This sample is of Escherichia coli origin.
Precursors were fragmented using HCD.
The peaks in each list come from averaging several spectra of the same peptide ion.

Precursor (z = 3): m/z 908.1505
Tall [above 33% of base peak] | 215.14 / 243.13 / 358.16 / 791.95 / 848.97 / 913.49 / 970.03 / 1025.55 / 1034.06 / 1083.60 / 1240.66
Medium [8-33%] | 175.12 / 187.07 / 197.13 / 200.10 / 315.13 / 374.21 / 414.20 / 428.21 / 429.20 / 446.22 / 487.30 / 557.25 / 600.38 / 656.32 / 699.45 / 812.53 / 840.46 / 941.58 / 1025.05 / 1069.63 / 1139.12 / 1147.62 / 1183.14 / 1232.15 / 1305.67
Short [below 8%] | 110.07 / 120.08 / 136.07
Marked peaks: 175.12 [y1 +R], 374.21 [y3 +AQ], 487.30 [y4 +L], 600.38 [y5 +L], 699.45 [y6 +V], 812.53 [y7 +L], 941.58 [y8 +E], 1069.63 [y9 +Q], 791.95 [y13(2+)], 848.97 [y14(2+) +N], 913.49 [y15(2+) +E], 970.03 [y16(2+) +L], 1034.06 [y17(2+) +Q], 1083.60 [y18(2+) +V], 1147.62 [y19(2+) +Q], 1183.14 [y20(2+) +A], 1240.66 [y21(2+) +D], 243.13 [b2 +LE], 358.16 [b3 +D], 429.20 [b4 +A], 557.25 [b5 +Q], 656.32 [b6 +V], 840.46 [y14-NH3(2+)], 1025.05 [y17-H2O(2+)], 1025.55 [y17-NH3(2+)], 1139.12 [y19-NH3(2+)], 1232.15 [y21-NH3(2+)], 215.14 [a2], 187.07 [internal-DA], 200.10 [internal-AQ], 315.13 [internal-DAQ], 414.20 [internal-DAQV]
Suggested sequence: LEDAQVQLENN[Deamidated]RLEQELVLLAQR (80%); or LEDAQVQLEN[Deamidated]NRLEQELVLLAQR (20%)
The fragments leave the site open.
Taxon: Escherichia coli